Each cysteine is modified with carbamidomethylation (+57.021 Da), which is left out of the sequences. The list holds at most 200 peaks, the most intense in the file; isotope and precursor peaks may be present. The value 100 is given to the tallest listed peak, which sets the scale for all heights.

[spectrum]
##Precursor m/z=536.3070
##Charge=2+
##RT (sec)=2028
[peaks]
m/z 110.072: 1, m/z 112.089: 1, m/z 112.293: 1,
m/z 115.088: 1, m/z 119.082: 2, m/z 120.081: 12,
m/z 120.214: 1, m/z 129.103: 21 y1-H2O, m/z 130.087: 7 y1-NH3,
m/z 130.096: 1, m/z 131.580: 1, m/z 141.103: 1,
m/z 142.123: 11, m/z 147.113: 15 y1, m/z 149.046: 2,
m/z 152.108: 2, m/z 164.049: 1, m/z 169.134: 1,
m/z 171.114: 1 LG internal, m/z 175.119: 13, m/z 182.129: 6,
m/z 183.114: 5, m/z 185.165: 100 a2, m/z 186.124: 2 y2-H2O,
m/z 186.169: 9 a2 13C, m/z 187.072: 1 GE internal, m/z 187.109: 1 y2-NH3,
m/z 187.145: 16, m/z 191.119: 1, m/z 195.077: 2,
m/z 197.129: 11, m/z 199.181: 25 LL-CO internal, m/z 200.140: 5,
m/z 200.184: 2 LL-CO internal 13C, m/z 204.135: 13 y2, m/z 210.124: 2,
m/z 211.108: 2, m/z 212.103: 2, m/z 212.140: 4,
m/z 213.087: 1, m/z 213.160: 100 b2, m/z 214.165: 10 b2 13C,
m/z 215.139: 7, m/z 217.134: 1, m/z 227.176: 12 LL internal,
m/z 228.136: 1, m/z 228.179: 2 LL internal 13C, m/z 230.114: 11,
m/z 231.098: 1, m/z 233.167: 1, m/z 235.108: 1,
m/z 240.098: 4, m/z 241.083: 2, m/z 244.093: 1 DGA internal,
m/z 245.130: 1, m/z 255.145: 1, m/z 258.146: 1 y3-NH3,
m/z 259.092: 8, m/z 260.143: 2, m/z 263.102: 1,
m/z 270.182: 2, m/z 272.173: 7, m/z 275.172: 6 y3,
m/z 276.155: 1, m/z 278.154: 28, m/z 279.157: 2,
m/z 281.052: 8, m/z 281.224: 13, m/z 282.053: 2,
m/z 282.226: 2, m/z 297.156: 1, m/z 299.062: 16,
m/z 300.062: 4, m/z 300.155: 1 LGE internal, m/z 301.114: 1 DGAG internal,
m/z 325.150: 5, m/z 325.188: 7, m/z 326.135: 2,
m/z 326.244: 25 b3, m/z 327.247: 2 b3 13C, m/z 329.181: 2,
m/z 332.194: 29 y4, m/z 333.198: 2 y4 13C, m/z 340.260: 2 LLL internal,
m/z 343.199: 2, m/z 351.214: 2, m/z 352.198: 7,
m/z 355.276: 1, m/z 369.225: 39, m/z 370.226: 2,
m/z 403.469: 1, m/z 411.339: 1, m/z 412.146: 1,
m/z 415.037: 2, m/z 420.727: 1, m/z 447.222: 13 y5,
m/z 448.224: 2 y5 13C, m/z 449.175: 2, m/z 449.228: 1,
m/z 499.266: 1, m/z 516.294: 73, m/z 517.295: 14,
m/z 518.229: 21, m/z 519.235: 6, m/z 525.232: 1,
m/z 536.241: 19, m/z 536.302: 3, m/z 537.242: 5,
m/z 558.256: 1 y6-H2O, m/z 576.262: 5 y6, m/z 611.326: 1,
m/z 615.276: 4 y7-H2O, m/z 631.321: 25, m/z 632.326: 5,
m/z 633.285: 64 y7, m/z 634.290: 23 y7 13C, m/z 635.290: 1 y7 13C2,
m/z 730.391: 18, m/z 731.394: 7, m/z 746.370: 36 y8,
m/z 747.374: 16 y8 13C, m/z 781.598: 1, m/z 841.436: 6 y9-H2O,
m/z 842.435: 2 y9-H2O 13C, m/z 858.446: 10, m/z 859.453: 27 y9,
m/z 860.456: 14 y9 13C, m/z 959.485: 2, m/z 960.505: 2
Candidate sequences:
* VLLLGEDGAGK, probability 99%
Modified residues: none
Formula: C47H82N12O16
Monoisotopic mass: 1070.5972 Da
Share of listed intensity explained: 53%
From protein: Cytoplasmic dynein 1 light intermediate chain 1 (DYNC1LI1, Q9Y6G9)
Protein's organism: Homo sapiens
Observed mass: 1070.599 Da
Likely interfering peptide: ITQVDFPPR (2+), giving 175.119 = y1, 215.139 = b2, 272.173 = y2, 343.199 = b3, 369.225 = y3, 516.294 = y4, 631.321 = y5, 730.391 = y6, 858.446 = y7

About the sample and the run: The sample was sourced from Homo sapiens. Precursor fragmentation: HCD.